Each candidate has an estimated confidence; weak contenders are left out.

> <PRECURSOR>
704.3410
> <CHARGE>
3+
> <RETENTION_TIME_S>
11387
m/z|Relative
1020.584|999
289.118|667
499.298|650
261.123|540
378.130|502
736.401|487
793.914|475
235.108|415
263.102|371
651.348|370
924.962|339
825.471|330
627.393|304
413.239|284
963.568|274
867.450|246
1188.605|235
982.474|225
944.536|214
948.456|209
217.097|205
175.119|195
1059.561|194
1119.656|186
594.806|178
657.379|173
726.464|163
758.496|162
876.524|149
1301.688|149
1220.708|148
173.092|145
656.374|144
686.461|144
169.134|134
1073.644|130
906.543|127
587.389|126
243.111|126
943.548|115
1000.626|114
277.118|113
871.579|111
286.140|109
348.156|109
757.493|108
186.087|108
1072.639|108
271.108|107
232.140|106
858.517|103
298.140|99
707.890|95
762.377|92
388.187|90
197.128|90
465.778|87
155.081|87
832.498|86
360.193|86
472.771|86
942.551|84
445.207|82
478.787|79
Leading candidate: FDDFDGLLDDSMIKPVQR (99%)
Formula: C93H143N23O31S; Explained intensity: 39%; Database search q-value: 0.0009; Order not fixed by the main ion series: D9-I13, P15-Q17
Labelled peaks: 175.119 y1, 235.108 a2, 263.102 b2, 286.140 DGL internal, 378.130 b3, 499.298 y4, 594.806 y10++, 627.393 y5, 651.348 y11++, 707.890 y12++, 736.401 y13++, 793.914 y14++, 867.450 y15++, 924.962 y16++, 982.474 y17++, 1188.605 y10, 1301.688 y11

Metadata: Digestion enzyme: trypsin. Acquisition: HCD on Q Exactive.